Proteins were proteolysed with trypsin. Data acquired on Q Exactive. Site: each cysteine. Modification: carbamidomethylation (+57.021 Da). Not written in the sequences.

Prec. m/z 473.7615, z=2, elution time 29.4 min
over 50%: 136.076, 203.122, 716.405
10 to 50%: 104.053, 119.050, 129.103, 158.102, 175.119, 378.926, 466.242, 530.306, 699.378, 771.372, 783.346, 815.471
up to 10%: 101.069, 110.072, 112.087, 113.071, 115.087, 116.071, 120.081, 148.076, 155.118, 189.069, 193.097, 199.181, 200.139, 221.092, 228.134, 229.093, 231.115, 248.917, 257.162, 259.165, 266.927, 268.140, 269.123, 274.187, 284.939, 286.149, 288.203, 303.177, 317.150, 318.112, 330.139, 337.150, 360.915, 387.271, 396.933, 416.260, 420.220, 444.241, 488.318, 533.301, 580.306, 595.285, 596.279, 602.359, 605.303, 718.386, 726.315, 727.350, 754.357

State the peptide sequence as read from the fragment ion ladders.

Since the precursor at m/z 473.7615 has charge 2+, its neutral mass is 945.508 Da.

y series, C-terminal end first, starting from the mass of water plus a proton (19.018):
y1 175.119: +156.101 = R
y2 274.187: +99.068 = V
y3 387.271: +113.084 = L/I
y4 488.318: +101.047 = T
y5 602.359: +114.041 = N
y6 716.405: +114.046 = N
y7 815.471: +99.066 = V
From the end of the y ladder to the whole peptide (MH+): 131.04 = M

So the match is MVNNTLVR, and its mass works out to 945.507 Da. These steps cannot tell L from I.

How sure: 99%
Matched peaks: 104.053 is imm. M, 112.087 is imm. R-17, 175.119 is y1, 203.122 is a2, 231.115 is b2, 257.162 is y2-17, 274.187 is y2, 330.139 is int. NNT, 387.271 is y3, 488.318 is y4, 602.359 is y5, 699.378 is y6-17, 716.405 is y6, 815.471 is y7